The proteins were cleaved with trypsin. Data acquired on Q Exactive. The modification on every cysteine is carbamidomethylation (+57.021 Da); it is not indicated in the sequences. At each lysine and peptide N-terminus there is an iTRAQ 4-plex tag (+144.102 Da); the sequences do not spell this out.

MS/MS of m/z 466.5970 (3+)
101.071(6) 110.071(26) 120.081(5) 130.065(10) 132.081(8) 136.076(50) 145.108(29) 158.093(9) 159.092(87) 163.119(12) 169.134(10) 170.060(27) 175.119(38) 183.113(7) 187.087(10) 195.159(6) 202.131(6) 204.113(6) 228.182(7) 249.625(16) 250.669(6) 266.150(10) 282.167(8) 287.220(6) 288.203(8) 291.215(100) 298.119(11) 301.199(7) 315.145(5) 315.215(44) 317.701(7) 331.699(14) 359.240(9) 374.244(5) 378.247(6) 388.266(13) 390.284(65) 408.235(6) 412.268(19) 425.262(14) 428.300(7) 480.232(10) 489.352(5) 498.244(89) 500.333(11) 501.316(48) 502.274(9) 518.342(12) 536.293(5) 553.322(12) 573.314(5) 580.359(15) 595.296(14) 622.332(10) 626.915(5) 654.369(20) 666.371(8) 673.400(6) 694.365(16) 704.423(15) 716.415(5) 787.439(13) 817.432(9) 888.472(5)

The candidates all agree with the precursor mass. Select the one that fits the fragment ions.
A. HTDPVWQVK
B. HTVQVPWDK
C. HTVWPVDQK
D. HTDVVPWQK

A = HTDPVWQVK. b and y ions matched in the spectrum: 9 for A, 2 for B, 2 for C and 4 for D.

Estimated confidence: 99%
Labelled peaks: 101.071 (imm. Q), 110.071 (imm. H), 145.108 (whole tag), 159.092 (imm. W), 249.625 (b3++), 282.167 (b1+), 291.215 (y1+), 315.145 (int(WQ)), 390.284 (y2+), 480.232 (b3-H2O+), 498.244 (b3+), 500.333 (y3-H2O+), 501.316 (y3-NH3+), 518.342 (y3+), 595.296 (b4+), 666.371 (a5+), 694.365 (b5+), 704.423 (y4+)